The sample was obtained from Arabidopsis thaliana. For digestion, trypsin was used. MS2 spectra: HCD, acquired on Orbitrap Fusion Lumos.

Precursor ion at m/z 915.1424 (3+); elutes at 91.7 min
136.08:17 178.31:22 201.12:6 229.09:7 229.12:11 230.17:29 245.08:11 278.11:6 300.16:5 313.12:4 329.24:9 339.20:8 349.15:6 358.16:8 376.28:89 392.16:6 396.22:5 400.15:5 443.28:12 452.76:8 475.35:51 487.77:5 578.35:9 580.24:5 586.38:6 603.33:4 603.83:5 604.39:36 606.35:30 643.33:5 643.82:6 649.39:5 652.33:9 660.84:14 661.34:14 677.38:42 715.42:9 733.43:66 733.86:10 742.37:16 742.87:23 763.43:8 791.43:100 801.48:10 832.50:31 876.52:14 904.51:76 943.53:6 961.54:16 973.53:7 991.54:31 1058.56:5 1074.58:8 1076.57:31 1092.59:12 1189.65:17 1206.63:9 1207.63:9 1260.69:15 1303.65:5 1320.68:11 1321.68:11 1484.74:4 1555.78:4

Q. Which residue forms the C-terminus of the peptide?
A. K (lysine).

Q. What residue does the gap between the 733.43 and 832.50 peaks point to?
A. The gap comes to 99.07. The residue that fits is valine (V), residue mass 99.07.

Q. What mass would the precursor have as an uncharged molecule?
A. Neutral mass = 3 × (m/z − 1.00728) = 2742.405 Da.

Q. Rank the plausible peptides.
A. {"(tmt)-VNYANISTNNYALDEVEEVK(tmt)": 0.99}

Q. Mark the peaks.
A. Y immonium 136.08 | internal-IS 201.12 | internal-NN 229.09 | internal-LD 229.12 | tag ion 230.17 | internal-DE 245.08 | internal-NY 278.11 | internal-ALD 300.16 | b1 329.24 | internal-NYA 349.15 | internal-LDE 358.16 | y1 376.28 | internal-NNY 392.16 | b2 443.28 | y2 475.35 | a3 578.35 | y3-H2O 586.38 | y3 604.39 | b3 606.35 | a4 649.39 | b4 677.38 | y4-H2O 715.42 | y4 733.43 | a5 763.43 | b5 791.43 | y5 832.50 | a6 876.52 | b6 904.51 | y6-H2O 943.53 | y6 961.54 | b7-H2O 973.53 | b7 991.54 | y7-H2O 1058.56 | b8-H2O 1074.58 | y7 1076.57 | b8 1092.59 | y8 1189.65 | b9 1206.63 | b9 isotope 1207.63 | y9 1260.69 | b10-NH3 1303.65 | b10 1320.68 | b10 isotope 1321.68

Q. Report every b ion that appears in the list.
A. b1, b2, b3, b4, b5, b6, b7, b8, b9 and b10.

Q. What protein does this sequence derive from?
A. Photosystem I reaction center subunit IV B, chloroplastic (PSAE2, Q9S714), residues 126 to 145; number of other genes with the same peptide: 2.

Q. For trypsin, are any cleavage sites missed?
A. Count: 0.